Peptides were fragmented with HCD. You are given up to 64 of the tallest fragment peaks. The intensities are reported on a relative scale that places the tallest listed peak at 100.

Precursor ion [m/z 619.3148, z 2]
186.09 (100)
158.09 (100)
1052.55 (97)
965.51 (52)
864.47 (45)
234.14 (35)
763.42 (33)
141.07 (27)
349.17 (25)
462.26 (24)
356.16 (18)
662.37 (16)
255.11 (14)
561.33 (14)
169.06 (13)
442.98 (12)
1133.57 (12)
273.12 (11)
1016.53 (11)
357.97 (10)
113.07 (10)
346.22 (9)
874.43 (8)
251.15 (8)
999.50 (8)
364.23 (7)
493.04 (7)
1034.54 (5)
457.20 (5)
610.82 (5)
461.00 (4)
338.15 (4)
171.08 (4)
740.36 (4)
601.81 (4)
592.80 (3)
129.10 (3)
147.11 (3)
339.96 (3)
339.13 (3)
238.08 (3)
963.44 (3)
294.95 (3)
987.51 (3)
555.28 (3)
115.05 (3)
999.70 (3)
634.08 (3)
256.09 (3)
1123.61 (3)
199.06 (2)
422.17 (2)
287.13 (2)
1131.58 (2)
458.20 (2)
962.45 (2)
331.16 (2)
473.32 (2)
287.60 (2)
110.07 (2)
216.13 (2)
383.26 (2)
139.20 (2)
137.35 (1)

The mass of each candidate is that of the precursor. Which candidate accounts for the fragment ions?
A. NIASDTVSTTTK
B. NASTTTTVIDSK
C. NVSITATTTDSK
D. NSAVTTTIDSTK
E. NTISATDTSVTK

B; NASTTTTVIDSK.

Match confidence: 99%
Peak labels: 186.09 is b2, 158.09 is a2, 1052.55 is y10, 965.51 is y9, 864.47 is y8, 234.14 is y2, 763.42 is y7, 349.17 is y3, 462.26 is y4, 356.16 is b4-H2O, 662.37 is y6, 255.11 is b3-H2O, 561.33 is y5, 169.06 is b2-NH3, 273.12 is b3, 1034.54 is y10-H2O, 457.20 is b5-H2O, 129.10 is y1-H2O, 147.11 is y1, 256.09 is b3-NH3, 331.16 is y3-H2O, 216.13 is y2-H2O